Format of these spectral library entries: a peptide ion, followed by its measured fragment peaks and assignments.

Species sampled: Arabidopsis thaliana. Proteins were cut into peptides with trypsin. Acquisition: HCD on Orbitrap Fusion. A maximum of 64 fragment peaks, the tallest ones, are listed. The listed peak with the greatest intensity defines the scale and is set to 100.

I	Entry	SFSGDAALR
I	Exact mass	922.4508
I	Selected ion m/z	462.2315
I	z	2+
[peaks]
[76.593,2]
[86.096,2] (immonium L/I)
[87.055,4]
[116.471,1]
[120.080,26] (immonium F)
[129.102,2]
[144.081,2]
[145.061,1] (internal SG)
[147.113,2]
[158.093,2] (y1-NH3)
[162.091,9]
[175.119,10] (y1)
[181.628,4]
[189.101,1]
[207.112,100] (a2)
[235.107,14] (b2)
[260.088,3] (internal SGD)
[271.176,5] (y2-NH3)
[288.204,2] (y2)
[331.125,2] (internal SGDA)
[342.212,2] (y3-NH3)
[359.241,4] (y3)
[384.152,2]
[402.163,4]
[409.714,1] (y8-H2O++)
[430.277,22] (y4)
[448.264,1]
[545.303,7] (y5)
[602.325,20] (y6)
[659.335,1]
[671.347,2] (y7-H2O)
[672.327,2] (y7-NH3)
[689.355,81] (y7)
[689.497,1]
[699.341,5]
[762.941,1]
[836.427,1] (y8)
Confidence in the match: 0.99

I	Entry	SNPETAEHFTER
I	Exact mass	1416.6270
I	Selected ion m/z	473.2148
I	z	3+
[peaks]
[102.054,6] (immonium E)
[110.070,38] (immonium H)
[115.049,44]
[120.080,9] (immonium F)
[145.096,9] (internal TA-CO)
[157.060,61]
[167.044,20]
[173.091,13] (internal TA)
[174.086,19] (a2)
[175.118,35] (y1)
[181.625,9]
[185.054,50] (b2-NH3)
[199.106,66] (internal PE-CO)
[202.081,65] (b2)
[227.101,67] (internal PE)
[230.077,7]
[249.097,7]
[282.109,6] (b3-NH3)
[284.122,9] (internal ETA-H2O)
[302.134,7] (internal ETA)
[304.160,7] (y2)
[310.141,6] (internal PET-H2O)
[319.152,6]
[328.148,24] (internal PET)
[333.147,15]
[345.171,57] (y5++)
[367.123,7]
[381.175,7]
[384.147,7]
[399.185,9] (internal PETA)
[400.186,20]
[405.208,52] (y3)
[406.191,66] (y10+++)
[409.691,14] (y6++)
[426.849,9]
[432.853,14]
[439.192,7] (internal TAEH)
[445.210,27] (y7++)
[486.729,16] (y8-H2O++)
[495.734,86] (y8++)
[500.236,7]
[528.230,16] (internal PETAE)
[542.243,18]
[551.250,63] (y9-H2O++)
[552.276,100] (y4)
[560.256,48] (y9++)
[586.265,6]
[590.770,15]
[599.776,20] (y10-H2O++)
[608.782,84] (y10++)
[665.291,11] (internal PETAEH)
[672.303,6] (y5-NH3)
[689.335,83] (y5)
[703.394,7]
[800.364,6] (y6-H2O)
[812.358,6]
[818.378,48] (y6)
[889.414,52] (y7)
[946.438,6]
[972.459,9] (y8-H2O)
[973.431,6] (y8-NH3)
[990.461,87] (y8)
[1101.491,11] (y9-H2O)
[1119.504,43] (y9)
Confidence in the match: 0.99

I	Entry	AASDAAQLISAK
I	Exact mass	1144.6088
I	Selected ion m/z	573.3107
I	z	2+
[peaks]
[84.081,8] (immonium K-NH3)
[86.097,18] (immonium L/I)
[110.073,9]
[115.078,7]
[115.088,100] (a2)
[129.104,19] (y1-H2O)
[130.087,7] (y1-NH3)
[131.083,9] (internal AS-CO)
[136.076,7]
[143.083,99] (b2)
[147.115,23] (y1)
[157.063,13]
[159.079,19] (internal AS)
[175.074,11] (internal SD-CO)
[185.095,18]
[187.074,13] (internal DA)
[200.105,7] (internal AQ)
[202.085,11]
[203.069,34] (internal SD)
[216.100,7]
[218.153,13] (y2)
[230.116,15] (b3)
[256.096,22] (internal ASD-H2O)
[271.108,15]
[271.144,9] (internal AAQ)
[274.108,41] (internal ASD)
[289.119,11]
[299.140,12]
[305.187,73] (y3)
[313.192,12] (internal AQL)
[327.135,19] (b4-H2O)
[342.145,12]
[345.146,27] (b4)
[355.167,7]
[373.178,13]
[384.226,7]
[386.171,7] (internal DAAQ)
[398.173,12] (b5-H2O)
[399.184,7]
[416.185,10] (b5)
[418.273,33] (y4)
[472.261,16]
[493.778,7]
[499.259,7]
[529.295,8]
[531.359,24] (y5)
[532.362,26]
[543.297,11]
[564.815,7]
[586.295,10]
[587.301,10]
[642.398,11] (y6-NH3)
[659.419,22] (y6)
[660.423,39]
[694.475,7]
[730.458,39] (y7)
[731.460,69]
[801.494,26] (y8)
[802.499,65]
[916.523,11] (y9)
[917.526,41]
[986.542,8]
[1003.558,14] (y10)
[1004.563,84]
Confidence in the match: 0.99

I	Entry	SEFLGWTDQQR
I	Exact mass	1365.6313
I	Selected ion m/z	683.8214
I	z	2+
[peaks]
[98.932,2]
[98.938,2]
[120.081,27] (immonium F)
[126.055,2]
[130.065,2]
[136.076,2]
[154.051,1]
[159.092,4] (immonium W)
[175.119,6] (y1)
[181.625,7]
[189.087,13] (a2)
[208.259,1]
[217.082,45] (b2)
[225.886,1]
[233.165,10] (internal FL-CO)
[244.109,2] (internal GW)
[249.123,2] (internal EF-CO)
[261.160,6] (internal FL)
[277.119,2] (internal EF)
[297.156,2]
[300.153,3]
[303.178,2] (y2)
[317.653,1]
[318.181,3] (internal FLG)
[319.127,3]
[346.139,3] (b3-H2O)
[351.088,1]
[364.151,28] (b3)
[364.202,2]
[383.110,2]
[421.174,2]
[431.236,14] (y3)
[449.241,2]
[546.263,8] (y4)
[630.279,2] (y5-NH3)
[647.309,29] (y5)
[798.303,2]
[830.395,2]
[833.388,24] (y6)
[855.375,2]
[873.385,2] (y7-NH3)
[890.409,100] (y7)
[890.618,2]
[968.443,3]
[1003.492,28] (y8)
[1150.560,10] (y9)
Confidence in the match: 0.99